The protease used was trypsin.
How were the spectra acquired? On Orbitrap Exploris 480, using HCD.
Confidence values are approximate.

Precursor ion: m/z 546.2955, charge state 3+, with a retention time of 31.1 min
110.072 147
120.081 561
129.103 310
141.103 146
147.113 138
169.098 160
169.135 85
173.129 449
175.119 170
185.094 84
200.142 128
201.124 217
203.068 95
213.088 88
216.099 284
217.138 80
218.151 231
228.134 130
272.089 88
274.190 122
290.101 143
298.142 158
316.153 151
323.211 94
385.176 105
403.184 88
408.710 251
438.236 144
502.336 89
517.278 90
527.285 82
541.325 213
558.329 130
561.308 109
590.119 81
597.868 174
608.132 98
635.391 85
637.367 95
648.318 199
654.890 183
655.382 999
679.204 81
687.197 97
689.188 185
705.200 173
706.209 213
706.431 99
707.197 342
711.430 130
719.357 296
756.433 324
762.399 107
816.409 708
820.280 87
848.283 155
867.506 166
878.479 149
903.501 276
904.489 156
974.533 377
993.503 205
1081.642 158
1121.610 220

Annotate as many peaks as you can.
120.081 (imm. F), 129.103 (y1-H2O), 147.113 (y1), 173.129 (a2), 200.142 (y2-H2O), 201.124 (b2), 218.151 (y2), 272.089 (internal-SDS-H2O), 290.101 (internal-SDS), 298.142 (b3-H2O), 316.153 (b3), 323.211 (internal-PPK), 385.176 (b4-H2O), 403.184 (b4), 438.236 (internal-PPKD), 558.329 (y5), 561.308 (y10^2), 637.367 (y6-H2O), 655.382 (y6), 756.433 (y7), 762.399 (y14^2), 903.501 (y8), 974.533 (y9), 1121.610 (y10)

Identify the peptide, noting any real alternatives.
LSDSLFAFTPPKDAK
Estimated probability: 99%

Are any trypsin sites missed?
Yes, 1: after K12.

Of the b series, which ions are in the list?
b2, b3 and b4.